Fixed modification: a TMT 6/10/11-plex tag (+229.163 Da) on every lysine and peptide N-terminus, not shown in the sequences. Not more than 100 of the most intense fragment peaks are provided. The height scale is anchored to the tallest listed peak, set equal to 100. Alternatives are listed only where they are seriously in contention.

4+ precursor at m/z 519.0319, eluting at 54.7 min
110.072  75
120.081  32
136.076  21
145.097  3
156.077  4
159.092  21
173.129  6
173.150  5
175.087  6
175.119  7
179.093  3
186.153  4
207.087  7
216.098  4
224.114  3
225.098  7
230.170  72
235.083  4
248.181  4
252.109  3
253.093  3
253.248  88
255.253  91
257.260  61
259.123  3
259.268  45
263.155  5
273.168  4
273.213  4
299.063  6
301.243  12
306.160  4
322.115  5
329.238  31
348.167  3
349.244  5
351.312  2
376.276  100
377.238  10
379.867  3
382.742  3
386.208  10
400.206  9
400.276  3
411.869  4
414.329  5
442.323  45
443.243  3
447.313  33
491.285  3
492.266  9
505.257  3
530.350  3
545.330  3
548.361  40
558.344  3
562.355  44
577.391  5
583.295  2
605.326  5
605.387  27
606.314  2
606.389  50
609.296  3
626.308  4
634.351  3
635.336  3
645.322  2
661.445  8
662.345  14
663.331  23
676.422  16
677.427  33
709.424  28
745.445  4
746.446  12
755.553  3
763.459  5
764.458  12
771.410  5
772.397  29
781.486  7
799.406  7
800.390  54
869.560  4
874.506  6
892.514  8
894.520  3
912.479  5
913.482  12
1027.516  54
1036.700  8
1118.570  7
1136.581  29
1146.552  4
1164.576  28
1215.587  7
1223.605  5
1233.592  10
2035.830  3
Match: FN[+0.9840]GGGHINHSIFWK
Est. probability: 70%
Alternatives: FNGGGHIN[+0.9840]HSIFWK [30%]
Same sequence; the site is what is uncertain.
Measured neutral mass: 2072.098 Da
Ion assignments, taking the likeliest candidate: 376.276 is y1 | 110.072 is imm H | 230.170 is whole tag | 800.390 is b6 | 1027.516 is b8 | 562.355 is y2 | 120.081 is imm F | 1136.581 is a9 | 772.397 is a6 | 1164.576 is b9 | 709.424 is y3 | 663.331 is b5 | 159.092 is imm W | 913.482 is b7 | 377.238 is b1 | 1233.592 is b10-H2O | 492.266 is b2 | 892.514 is y5-NH3 | 349.244 is a1 | 273.168 is y2-NH3++ | 626.308 is b10++ | 252.109 is int GGH | 635.336 is a5 | 505.257 is b8-H2O++ | 545.330 is y2-NH3 | 645.322 is b5-H2O | 606.314 is b4

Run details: The sample was sourced from Lathyrus oleraceus subsp. oleraceus. Recorded for this sample: material: seed protein isolate. The protease used was trypsin. Instrument for these spectra: Q Exactive.